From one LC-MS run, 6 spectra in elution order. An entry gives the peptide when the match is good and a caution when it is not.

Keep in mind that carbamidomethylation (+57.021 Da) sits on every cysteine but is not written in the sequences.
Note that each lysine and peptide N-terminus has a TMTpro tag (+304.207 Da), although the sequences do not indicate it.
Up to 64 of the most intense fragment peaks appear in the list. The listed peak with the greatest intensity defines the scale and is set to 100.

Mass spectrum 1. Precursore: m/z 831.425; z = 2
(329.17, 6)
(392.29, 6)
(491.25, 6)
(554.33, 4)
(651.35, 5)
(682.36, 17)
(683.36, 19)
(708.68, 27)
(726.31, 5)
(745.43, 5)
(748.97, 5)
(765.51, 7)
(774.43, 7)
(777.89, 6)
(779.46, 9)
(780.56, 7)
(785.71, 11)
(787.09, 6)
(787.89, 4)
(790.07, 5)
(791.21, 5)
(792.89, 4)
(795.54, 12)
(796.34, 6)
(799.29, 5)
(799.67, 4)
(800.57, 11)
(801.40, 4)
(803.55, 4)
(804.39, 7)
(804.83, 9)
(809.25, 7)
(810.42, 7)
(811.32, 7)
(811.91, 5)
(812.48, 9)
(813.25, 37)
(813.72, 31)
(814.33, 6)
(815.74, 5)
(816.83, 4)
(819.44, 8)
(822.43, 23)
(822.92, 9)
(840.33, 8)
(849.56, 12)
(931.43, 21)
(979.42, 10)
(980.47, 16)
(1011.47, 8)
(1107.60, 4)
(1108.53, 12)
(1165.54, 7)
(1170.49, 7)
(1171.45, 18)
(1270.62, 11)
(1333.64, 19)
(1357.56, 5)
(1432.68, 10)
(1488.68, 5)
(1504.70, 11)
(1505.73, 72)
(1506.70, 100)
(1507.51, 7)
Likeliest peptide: SVCGAAEGAGPAPGR isolated at M+1 (prob. 0.90)
Bonds covered: 9 of 14 | Source protein: Long-chain-fatty-acid--CoA ligase (KY5_0026c, A0A291QNQ9) | Order taken from the database: G8-A9, G10-A12, P13-R15
Fragment assignments:
| m/z | ion |
|---|---|
| 329.17 | y3 |
| 554.33 | y6 |
| 682.36 | y8 |
| 811.32 | y9 |
| 1170.49 | y13 |
| 392.29 | b1 |
| 491.25 | b2 |
| 651.35 | b3 |
| 708.68 | b4 |
| 779.46 | b5 |
| 979.42 | b7 |
| 1107.60 | b9 |

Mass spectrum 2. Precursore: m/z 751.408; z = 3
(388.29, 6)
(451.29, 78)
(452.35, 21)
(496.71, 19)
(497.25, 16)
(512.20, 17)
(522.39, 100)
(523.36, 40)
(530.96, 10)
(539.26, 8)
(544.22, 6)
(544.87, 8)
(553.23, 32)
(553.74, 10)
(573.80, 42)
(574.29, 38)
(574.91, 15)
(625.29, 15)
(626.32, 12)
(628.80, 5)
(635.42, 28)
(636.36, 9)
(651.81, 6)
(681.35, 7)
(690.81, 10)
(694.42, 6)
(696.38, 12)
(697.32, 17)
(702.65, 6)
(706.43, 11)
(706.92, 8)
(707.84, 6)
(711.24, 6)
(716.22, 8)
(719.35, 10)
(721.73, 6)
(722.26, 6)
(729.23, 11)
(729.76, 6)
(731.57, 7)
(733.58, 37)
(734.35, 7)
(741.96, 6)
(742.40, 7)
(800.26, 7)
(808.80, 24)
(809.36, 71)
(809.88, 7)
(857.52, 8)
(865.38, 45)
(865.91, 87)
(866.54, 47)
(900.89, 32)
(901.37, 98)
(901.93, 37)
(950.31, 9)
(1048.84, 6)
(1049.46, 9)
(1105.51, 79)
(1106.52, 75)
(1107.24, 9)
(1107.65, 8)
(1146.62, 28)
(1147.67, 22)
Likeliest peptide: DGSQENGIPVDEAIAK isolated at M+1 (prob. 0.98)
Bonds covered: 8 of 15 | Source protein: Threonine--tRNA ligase (thrS, A0A291Q4A5) | Order taken from the database: D1-E5, N6-G7, V10-E12
Fragment assignments:
| m/z | ion |
|---|---|
| 451.29 | y1 |
| 522.39 | y2 |
| 635.42 | y3 |
| 706.43 | y4 |
| 1049.46 | y7 |
| 1146.62 | y8 |
| 573.80 | y8++ |
| 716.22 | y11++ |
| 496.71 | b7++ |
| 1105.51 | b8 |
| 553.23 | b8++ |
| 809.36 | b13++ |
| 865.91 | b14++ |
| 901.37 | b15++ |
| 706.92 | y11-H2O++ |
| 544.22 | b8-H2O++ |
| 452.35 | y1 isotope |
| 523.36 | y2 isotope |
| 636.36 | y3 isotope |
| 1147.67 | y8 isotope |

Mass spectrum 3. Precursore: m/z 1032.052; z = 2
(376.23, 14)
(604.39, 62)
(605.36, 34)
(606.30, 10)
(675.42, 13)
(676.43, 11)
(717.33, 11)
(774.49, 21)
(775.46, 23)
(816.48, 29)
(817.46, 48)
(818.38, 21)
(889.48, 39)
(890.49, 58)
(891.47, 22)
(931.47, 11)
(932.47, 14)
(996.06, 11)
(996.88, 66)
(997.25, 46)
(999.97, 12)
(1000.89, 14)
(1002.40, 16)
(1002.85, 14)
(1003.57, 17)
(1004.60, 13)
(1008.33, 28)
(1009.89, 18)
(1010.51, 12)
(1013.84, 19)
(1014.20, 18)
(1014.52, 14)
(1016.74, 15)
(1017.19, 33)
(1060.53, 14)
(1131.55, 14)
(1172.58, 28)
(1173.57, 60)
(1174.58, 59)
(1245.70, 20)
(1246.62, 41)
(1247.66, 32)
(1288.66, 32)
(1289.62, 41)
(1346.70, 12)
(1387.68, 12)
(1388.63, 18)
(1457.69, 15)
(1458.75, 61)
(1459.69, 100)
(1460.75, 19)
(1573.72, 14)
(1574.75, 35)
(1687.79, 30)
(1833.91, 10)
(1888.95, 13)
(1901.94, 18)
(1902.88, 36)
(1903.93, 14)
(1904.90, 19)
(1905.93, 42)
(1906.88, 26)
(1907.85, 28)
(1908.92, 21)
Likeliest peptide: ALDAVDLQ[+0.9840]DVNGSAAAAR isolated at M+1 (prob. 0.55); ALDAVDLQDVN[+0.9840]GSAAAAR isolated at M+1 (prob. 0.30); anything else (prob. 0.15)
Source protein: Alpha-mannosidase (KY5_7387, A0A291QLT5)
Fragment assignments for the leading candidate:
| m/z | ion |
|---|---|
| 717.33 | y8 |
| 816.48 | y9 |
| 931.47 | y10 |
| 1060.53 | y11 |
| 1173.57 | y12 |
| 1288.66 | y13 |
| 1387.68 | y14 |
| 1458.75 | y15 |
| 1573.72 | y16 |
| 376.23 | b1 |
| 604.39 | b3 |
| 675.42 | b4 |
| 774.49 | b5 |
| 889.48 | b6 |
| 1131.55 | b8 |
| 1246.62 | b9 |
| 1459.69 | b11 |
| 1247.66 | b9 isotope |
| 1460.75 | b11 isotope |

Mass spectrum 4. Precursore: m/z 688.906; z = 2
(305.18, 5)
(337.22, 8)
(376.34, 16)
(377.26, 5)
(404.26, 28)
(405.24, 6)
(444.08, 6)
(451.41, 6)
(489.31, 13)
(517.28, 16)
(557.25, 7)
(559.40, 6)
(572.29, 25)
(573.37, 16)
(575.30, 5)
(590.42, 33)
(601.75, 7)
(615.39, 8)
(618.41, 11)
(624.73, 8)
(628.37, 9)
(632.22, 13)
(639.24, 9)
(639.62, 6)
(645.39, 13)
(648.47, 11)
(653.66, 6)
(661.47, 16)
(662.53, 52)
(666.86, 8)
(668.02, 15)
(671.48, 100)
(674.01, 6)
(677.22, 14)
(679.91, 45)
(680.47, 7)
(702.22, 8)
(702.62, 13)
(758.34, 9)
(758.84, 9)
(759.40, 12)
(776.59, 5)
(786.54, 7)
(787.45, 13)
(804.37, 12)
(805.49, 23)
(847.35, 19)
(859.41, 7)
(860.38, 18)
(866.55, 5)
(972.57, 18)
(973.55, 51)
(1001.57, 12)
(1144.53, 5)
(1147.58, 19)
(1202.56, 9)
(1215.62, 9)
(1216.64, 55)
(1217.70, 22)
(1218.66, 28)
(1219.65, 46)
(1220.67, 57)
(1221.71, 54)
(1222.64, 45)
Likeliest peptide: VLTWPVNSR isolated at M+1 (prob. 0.98)
Bonds covered: 4 of 8 | Source protein: MoxR-like ATPase (KY5_6770c, A0A291QJP4) | Order taken from the database: P5-R9
Fragment assignments:
| m/z | ion |
|---|---|
| 572.29 | y5 |
| 758.34 | y6 |
| 859.41 | y7 |
| 972.57 | y8 |
| 404.26 | b1 |
| 517.28 | b2 |
| 618.41 | b3 |
| 804.37 | b4 |
| 786.54 | b4-H2O |
| 489.31 | a2 |
| 590.42 | a3 |
| 776.59 | a4 |
| 376.34 | a1 or y3 |
| 405.24 | b1 isotope |

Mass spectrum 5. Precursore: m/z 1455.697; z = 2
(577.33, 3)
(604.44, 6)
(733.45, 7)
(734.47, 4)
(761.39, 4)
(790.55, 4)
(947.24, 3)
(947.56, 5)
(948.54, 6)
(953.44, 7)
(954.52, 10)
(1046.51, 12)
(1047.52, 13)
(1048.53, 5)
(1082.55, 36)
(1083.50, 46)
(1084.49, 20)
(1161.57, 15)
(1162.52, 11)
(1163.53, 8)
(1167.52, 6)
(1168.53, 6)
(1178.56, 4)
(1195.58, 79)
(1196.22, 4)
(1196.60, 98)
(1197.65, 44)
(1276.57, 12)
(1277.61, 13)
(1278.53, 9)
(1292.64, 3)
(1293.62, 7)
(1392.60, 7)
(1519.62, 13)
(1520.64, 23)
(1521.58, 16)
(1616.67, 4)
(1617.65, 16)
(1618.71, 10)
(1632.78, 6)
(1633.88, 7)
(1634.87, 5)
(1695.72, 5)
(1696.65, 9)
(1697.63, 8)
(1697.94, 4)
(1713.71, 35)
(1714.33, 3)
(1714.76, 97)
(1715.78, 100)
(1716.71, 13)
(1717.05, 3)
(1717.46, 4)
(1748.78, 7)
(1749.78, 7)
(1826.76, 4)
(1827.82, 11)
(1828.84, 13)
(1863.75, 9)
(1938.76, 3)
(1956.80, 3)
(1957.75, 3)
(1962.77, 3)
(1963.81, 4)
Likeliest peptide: GIEEGYELPPGADDDVWALSDAER isolated at M+2 (prob. 0.99)
Bonds covered: 14 of 23 | Source protein: Glutamine synthetase type I (KY5_2234c, A0A291Q6M2) | Order taken from the database: G1-E3, G11-D13, A18-L19, S20-R24
Fragment assignments:
| m/z | ion |
|---|---|
| 577.33 | y5 |
| 761.39 | y7 |
| 947.56 | y8 |
| 1046.51 | y9 |
| 1161.57 | y10 |
| 1276.57 | y11 |
| 1519.62 | y14 |
| 1616.67 | y15 |
| 1713.71 | y16 |
| 1826.76 | y17 |
| 604.44 | b3 |
| 733.45 | b4 |
| 790.55 | b5 |
| 953.44 | b6 |
| 1082.55 | b7 |
| 1195.58 | b8 |
| 1292.64 | b9 |
| 1632.78 | b13 |
| 1695.72 | y16-H2O |
| 1696.65 | y16-NH3 |
| 1178.56 | b8-NH3 |
| 1167.52 | a8 |
| 734.47 | b4 isotope |
| 1162.52 | y10 isotope |
| 1697.63 | y16-NH3 isotope |

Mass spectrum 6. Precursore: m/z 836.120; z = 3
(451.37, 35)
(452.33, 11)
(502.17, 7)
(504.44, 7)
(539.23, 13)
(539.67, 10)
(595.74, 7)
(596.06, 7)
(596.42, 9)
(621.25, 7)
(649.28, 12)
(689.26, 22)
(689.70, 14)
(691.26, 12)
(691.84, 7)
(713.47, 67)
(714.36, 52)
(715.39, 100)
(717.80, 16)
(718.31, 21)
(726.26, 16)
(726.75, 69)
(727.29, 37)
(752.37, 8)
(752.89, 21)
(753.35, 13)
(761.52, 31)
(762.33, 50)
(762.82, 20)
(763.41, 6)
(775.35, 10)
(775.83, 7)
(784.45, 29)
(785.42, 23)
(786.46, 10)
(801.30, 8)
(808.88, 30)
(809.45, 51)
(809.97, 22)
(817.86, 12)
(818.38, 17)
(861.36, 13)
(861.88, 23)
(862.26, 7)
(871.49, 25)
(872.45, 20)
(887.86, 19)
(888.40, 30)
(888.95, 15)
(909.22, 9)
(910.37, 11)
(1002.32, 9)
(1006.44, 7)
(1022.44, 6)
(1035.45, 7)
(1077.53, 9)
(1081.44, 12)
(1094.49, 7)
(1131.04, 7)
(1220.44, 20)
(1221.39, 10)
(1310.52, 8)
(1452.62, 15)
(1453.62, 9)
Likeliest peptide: DSDSLLAALDESLSAPTGLVAR isolated at M+1 (prob. 0.60); anything else (prob. 0.40)
Fragment assignments:
| m/z | ion |
|---|---|
| 713.47 | y7 |
| 784.45 | y8 |
| 871.49 | y9 |
| 1006.44 | b7 |
| 1077.53 | b8 |
| 596.06 | b9++ |
| 718.31 | b11++ |
| 761.52 | b12++ |
| 818.38 | b13++ |
| 861.88 | b14++ |
| 1081.44 | b19++ |
| 1131.04 | b20++ |
| 691.26 | b4-H2O |
| 752.37 | b12-H2O++ |
| 808.88 | b13-H2O++ |

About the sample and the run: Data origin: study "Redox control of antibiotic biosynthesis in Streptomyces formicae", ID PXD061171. The sample analysed here came from Streptomyces formicae. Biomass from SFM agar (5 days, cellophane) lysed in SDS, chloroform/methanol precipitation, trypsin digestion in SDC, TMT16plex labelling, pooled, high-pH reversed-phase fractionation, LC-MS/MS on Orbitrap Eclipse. Recorded for this sample: material: whole-cell biomass; medium: SFM agar; time: 5 days growth. Proteolytic enzyme: trypsin. Setup: Orbitrap Eclipse, CID. Fragment m/z values are accurate only to about 0.5.